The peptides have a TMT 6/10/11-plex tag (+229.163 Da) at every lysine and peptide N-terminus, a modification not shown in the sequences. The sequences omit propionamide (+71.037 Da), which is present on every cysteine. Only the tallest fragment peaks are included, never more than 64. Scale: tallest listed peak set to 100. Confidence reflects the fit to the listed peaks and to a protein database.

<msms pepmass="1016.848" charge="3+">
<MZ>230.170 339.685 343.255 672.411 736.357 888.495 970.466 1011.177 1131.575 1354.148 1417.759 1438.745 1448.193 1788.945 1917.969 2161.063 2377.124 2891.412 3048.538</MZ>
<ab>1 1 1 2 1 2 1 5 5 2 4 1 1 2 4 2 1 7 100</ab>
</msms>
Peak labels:
339.69  y5^2
1417.76  y12
1788.95  y17
1917.97  y18 +E
2161.06  y21 +GAN[Deamidated]
2377.12  y23 +SE
343.26  b1 +L
672.41  b4 +SLE
888.50  b6 +SE
1131.58  b9 +GAN[Deamidated]
1011.18  precursor-NH3^3
3048.54  precursor
230.17  cleaved tag
Interpretation: LSLESEGAN[Deamidated]EGATAAPELSALEEAFRR
How sure: 90%
Theoretical neutral mass: 3047.5250 Da | Organism: Mus musculus | Measured neutral mass: 3047.522 Da | Stretches of unproven order: S2-E4, S5-E6, G7-N9, G11-A15, P16-E22, E23-R27

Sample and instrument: Sample: Mus musculus. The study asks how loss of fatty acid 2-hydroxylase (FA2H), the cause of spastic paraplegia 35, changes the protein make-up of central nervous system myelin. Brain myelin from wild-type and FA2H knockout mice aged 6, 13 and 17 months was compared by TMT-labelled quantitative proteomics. The sample: material: brain myelin; mixed conditions: wild type and FA2H knockout at 6, 13 and 17 months. Proteolysis: trypsin. The experiment used LTQ Orbitrap Velos as its mass spectrometer. Multiply charged fragments may be listed at their singly charged m/z, since the data were charge-deconvoluted.